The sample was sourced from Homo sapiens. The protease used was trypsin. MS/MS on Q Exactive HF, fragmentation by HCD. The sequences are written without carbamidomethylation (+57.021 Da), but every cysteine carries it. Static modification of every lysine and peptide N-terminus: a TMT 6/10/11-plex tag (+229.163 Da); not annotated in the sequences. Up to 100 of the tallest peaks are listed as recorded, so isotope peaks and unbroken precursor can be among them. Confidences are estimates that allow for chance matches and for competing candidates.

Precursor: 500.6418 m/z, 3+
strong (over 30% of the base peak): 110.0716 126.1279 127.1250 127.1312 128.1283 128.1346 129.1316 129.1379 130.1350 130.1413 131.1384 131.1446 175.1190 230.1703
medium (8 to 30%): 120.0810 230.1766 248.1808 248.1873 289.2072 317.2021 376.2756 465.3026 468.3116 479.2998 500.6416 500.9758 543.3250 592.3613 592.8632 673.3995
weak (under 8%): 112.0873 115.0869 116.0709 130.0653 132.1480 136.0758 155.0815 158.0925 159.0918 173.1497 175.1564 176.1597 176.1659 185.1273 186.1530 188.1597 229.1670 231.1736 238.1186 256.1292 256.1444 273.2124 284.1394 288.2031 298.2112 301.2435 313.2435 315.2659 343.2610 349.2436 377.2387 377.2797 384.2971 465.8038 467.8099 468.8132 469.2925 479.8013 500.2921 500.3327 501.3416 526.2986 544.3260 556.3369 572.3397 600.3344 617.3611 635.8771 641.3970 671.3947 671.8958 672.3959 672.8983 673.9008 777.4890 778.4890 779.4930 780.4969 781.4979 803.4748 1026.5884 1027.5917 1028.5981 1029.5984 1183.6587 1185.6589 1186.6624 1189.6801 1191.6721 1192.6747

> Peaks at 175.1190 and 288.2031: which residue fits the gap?
A residue mass of 113.0841, that of leucine or isoleucine (L/I), matches the observed gap of 113.0841.

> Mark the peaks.
175.1190 y1 +R, 288.2031 y2 +L, 543.3250 y5 +PGT, 592.3613 y8(2+) +PWK, 317.2021 b1 +S, 600.3344 b3 +PW, 479.2998 b4(2+) +K, 556.3369 b6(2+) +PG, 158.0925 y1-NH3, 526.2986 y5-NH3, 289.2072 a1, 572.3397 a3, 500.6416 precursor(3+), 238.1186 int(PGT-H2O), 256.1292 int(PGT), 641.3970 int(PWK), 112.0873 immonium R-NH3, 159.0918 immonium W, 230.1703 whole tag, 126.1279 tag reporter, 127.1250 tag reporter, 127.1312 tag reporter, 128.1283 tag reporter, 128.1346 tag reporter, 129.1316 tag reporter, 129.1379 tag reporter, 130.1350 tag reporter, 130.1413 tag reporter, 131.1384 tag reporter, 131.1446 tag reporter, 132.1480 tag reporter+i, 231.1736 whole tag+i, 479.8013 b4(2+)+i, 500.9758 precursor(3+)+i, 544.3260 y5+i, 592.8632 y8(2+)+i

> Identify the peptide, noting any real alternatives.
SPWKPGTLR (confidence 0.99)

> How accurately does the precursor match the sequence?
By calculation the m/z is 500.6415, which means an error of +0.7 ppm.

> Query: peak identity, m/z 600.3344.
Peak m/z 600.3344 -> b3: the first 3 residues (SPW), charge 1+.

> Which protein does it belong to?
Uncharacterized protein KIAA1671 (KIAA1671, Q9BY89), residues 558 to 566.